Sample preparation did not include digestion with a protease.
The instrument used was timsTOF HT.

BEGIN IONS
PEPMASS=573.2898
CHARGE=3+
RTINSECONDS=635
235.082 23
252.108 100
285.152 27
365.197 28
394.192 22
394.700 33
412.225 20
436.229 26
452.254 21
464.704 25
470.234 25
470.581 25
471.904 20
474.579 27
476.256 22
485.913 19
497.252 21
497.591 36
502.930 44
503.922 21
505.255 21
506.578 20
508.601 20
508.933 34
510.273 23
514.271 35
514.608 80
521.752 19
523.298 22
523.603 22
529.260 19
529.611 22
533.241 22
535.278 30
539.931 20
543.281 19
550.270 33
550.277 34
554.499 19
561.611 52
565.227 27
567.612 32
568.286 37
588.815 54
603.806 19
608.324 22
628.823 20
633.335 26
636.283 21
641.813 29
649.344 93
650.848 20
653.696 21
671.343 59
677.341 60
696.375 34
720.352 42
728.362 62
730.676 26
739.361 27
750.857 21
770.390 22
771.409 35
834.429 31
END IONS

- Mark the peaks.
  633.335 -> y_5 | 770.390 -> y_6 +H | 641.813 -> y_11^2 | 677.341 -> y_12^2 +A | 535.278 -> y_14^3 +HL | 252.108 -> b_2 +NH | 365.197 -> b_3 +L | 436.229 -> b_4 +A | 550.270 -> b_5 +N | 649.344 -> b_6 +V | 834.429 -> b_8 +AN | 671.343 -> b_12^2 | 728.362 -> b_13^2 +N | 235.082 -> b_2-NH3 | 533.241 -> b_5-NH3 | 567.612 -> parent-NH3^3

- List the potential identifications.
  #1 NHLANVANNHKQNLM: 0.99